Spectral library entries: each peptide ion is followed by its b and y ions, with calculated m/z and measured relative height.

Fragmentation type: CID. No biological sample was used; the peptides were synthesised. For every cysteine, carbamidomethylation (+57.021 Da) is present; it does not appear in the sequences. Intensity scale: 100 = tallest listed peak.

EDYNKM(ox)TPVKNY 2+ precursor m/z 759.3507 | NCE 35
296.124 17 y2
399.160 13 b6++
424.219 65 y3
522.183 4 b4
523.287 13 y4
547.745 4 b9++
555.784 13 y9++
611.792 13 b10++
620.340 61 y5
637.316 100 y10++
650.278 9 b5
668.814 78 b11++
694.829 52 y11++
721.388 26 y6
797.313 9 b6
868.423 13 y7
898.361 17 b7
996.518 13 y8
1094.482 39 b9
1110.561 9 y9
1222.577 22 b10

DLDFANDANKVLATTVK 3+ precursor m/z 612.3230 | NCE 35
229.118 10 b2
344.145 7 b3
347.229 1 y3
430.284 1 y8++
448.277 4 y4
491.214 3 b4
519.314 12 y5
552.751 8 b10++
562.251 2 b5
580.338 2 y11++
602.286 17 b11++
632.398 22 y6
637.359 6 y12++
658.828 10 b12++
672.878 21 y13++
694.346 4 b13++
731.466 2 y7
744.870 1 b14++
746.412 24 y14++
795.394 4 b15++
803.925 100 y15++
844.928 1 b16++
860.467 3 y16++
1104.496 5 b10
1203.564 1 b11

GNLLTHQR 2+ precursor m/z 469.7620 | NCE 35
172.072 20 b2
175.119 4 y1
271.146 2 y4++
285.156 33 b3
303.178 20 y2
318.677 2 b6++
327.688 9 y5++
384.230 30 y6++
398.240 6 b4
440.236 31 y3
441.251 12 y7++
499.287 4 b5
541.284 100 y4
636.346 12 b6
654.368 56 y5
764.405 5 b7
767.452 7 y6

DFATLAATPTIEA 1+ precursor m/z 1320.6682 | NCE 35
530.282 31 y5
619.309 7 b6
631.330 23 y6
690.346 11 b7
702.367 17 y7
773.404 89 y8
791.393 100 b8
886.488 7 y9
888.446 4 b9
987.536 4 y10
989.494 6 b10
1058.573 4 y11
1102.578 75 b11
1231.620 52 b12

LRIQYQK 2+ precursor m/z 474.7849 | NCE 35
147.113 11 y1
270.192 11 b2
275.171 7 y2
337.703 13 b5++
383.277 5 b3
401.732 6 b6++
418.243 3 y6++
438.235 18 y3
511.335 59 b4
566.293 4 y4
674.398 59 b5
679.377 15 y5
802.457 100 b6

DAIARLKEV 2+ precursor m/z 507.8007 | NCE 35
187.071 9 b2
247.129 6 y2
300.155 9 b3
358.227 4 y6++
371.193 5 b4
375.224 6 y3
384.740 2 b7++
414.769 41 y7++
449.261 100 b8++
450.287 52 y8++
488.308 5 y4
527.294 10 b5
640.378 13 b6
644.409 10 y5
715.446 45 y6
768.473 59 b7
828.530 10 y7
897.515 2 b8

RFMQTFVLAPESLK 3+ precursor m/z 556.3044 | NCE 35
282.142 4 b4++
287.166 7 y5++
322.684 6 y6++
332.665 1 b5++
347.229 2 y3
379.226 28 y7++
406.200 32 b6++
428.761 12 y8++
435.217 1 b3
455.734 99 b7++
476.271 3 y4
502.295 6 y9++
512.276 100 b8++
547.794 82 b9++
563.276 5 b4
573.324 99 y5
596.321 2 b10++
644.361 66 y6
660.842 3 b11++
664.324 13 b5
682.368 1 y12++
704.358 5 b12++
755.902 4 y13++
757.445 84 y7
760.900 4 b13++
811.392 28 b6
856.514 28 y8
910.460 27 b7
1023.544 2 b8
1094.582 1 b9

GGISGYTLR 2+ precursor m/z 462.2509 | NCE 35
175.119 3 y1
228.134 15 b3
288.203 5 y2
315.166 52 b4
348.687 5 y6++
372.188 7 b5
389.251 15 y3
405.229 30 y7++
433.740 5 y8++
535.251 7 b6
552.314 17 y4
609.336 100 y5
636.299 2 b7
696.367 68 y6
749.383 3 b8

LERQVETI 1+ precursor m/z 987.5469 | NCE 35
399.235 11 b3
527.294 5 b4
626.362 5 b5
745.420 50 y6
755.405 54 b6
856.452 10 b7
874.463 100 y7